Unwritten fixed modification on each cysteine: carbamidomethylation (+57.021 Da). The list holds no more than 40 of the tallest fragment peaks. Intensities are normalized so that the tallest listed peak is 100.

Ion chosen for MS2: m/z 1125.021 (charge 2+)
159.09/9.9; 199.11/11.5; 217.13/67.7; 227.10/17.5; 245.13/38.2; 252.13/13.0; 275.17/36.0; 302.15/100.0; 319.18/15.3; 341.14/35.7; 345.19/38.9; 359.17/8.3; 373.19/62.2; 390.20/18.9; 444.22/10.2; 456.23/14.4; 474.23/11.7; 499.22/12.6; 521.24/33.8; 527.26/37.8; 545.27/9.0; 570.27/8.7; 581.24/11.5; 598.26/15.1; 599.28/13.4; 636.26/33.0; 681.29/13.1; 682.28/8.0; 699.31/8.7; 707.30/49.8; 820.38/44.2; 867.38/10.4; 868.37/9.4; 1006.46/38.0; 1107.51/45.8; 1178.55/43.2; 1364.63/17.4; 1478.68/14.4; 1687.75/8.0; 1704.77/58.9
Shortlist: {"ATPFGAPENWATWLADMDGAK": "99%"}
Molecular formula: C102H145N25O31S
Calculated monoisotopic mass: 2248.0259 Da
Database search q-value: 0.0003
Neutral mass: 2248.027 Da
Residues whose order the peaks leave open: A1-G5, P7-E8, G19-K21
Annotated peaks: 159.09 (immonium W); 199.11 (internal TP); 217.13 (internal PF-CO); 227.10 (internal PE); 245.13 (internal PF); 252.13 (b3-H2O); 275.17 (y3); 302.15 (internal PFG); 341.14 (internal PEN); 359.17 (internal WAT); 373.19 (internal PFGA); 390.20 (y4); 456.23 (b5-H2O); 474.23 (b5); 521.24 (y5); 527.26 (b6-H2O); 545.27 (b6); 598.26 (internal PENWA); 636.26 (y6); 699.31 (internal PENWAT); 707.30 (y7); 820.38 (y8); 1006.46 (y9); 1107.51 (y10); 1178.55 (y11); 1364.63 (y12); 1478.68 (y13); 1687.75 (y15-NH3); 1704.77 (y15)

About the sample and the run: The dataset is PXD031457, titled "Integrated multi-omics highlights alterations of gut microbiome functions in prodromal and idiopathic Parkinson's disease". The sample: organism: human gut metagenome; material: feces. Digestion was done with trypsin. Recorded on Q Exactive HF.